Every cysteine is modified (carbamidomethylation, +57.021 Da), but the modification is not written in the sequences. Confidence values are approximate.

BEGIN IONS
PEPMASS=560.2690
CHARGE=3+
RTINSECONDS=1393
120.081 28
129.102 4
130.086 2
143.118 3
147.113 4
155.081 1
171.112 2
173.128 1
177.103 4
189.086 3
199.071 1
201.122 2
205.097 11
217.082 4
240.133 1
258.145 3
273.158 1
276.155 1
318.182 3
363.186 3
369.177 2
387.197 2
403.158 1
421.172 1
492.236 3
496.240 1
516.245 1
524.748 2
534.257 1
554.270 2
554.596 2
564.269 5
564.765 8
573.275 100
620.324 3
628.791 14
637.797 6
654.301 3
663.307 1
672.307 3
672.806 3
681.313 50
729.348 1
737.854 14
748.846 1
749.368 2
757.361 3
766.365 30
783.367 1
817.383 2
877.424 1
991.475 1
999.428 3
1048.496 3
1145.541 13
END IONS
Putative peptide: FGISEPGNQEKESEK
Estimated confidence: firm, 99%
Other contenders: none found
PTMs: none; Monoisotopic mass: 1677.7846 Da; Matched intensity: 95%; Residues the ladder does not order: none
Assigned peaks:
y10++: 573.275
y12++: 681.313
y14++: 766.365
imm F: 120.081
y11-H2O++: 628.791
y13++: 737.854
y10+: 1145.541
b2+: 205.097
y10-NH3++: 564.765
y11++: 637.797
y10-H2O++: 564.269
a2+: 177.103
y1-H2O+: 129.102
internal SE: 217.082
y1+: 147.113
internal SE-CO: 189.086
y3+: 363.186
y12-NH3++: 672.806
y9+: 1048.496
b3+: 318.182
y4+: 492.236
y5+: 620.324
y12-H2O++: 672.307
y2-H2O+: 258.145
y14-H2O++: 757.361
internal GI-CO: 143.118
y9++: 524.748
y6+: 749.368
precursor-H2O+++: 554.270
internal IS: 201.122
y1-NH3+: 130.086
precursor-NH3+++: 554.596
internal GI: 171.112
y7+: 877.424
y13-NH3++: 729.348
b5-H2O+: 516.245
b5+: 534.257
y8++: 496.240
y8+: 991.475
internal SE-H2O: 199.071
internal PG: 155.081
internal IS-CO: 173.128
y2+: 276.155

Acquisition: Precursors were fragmented using HCD. No biological sample was used; the peptides were synthesised.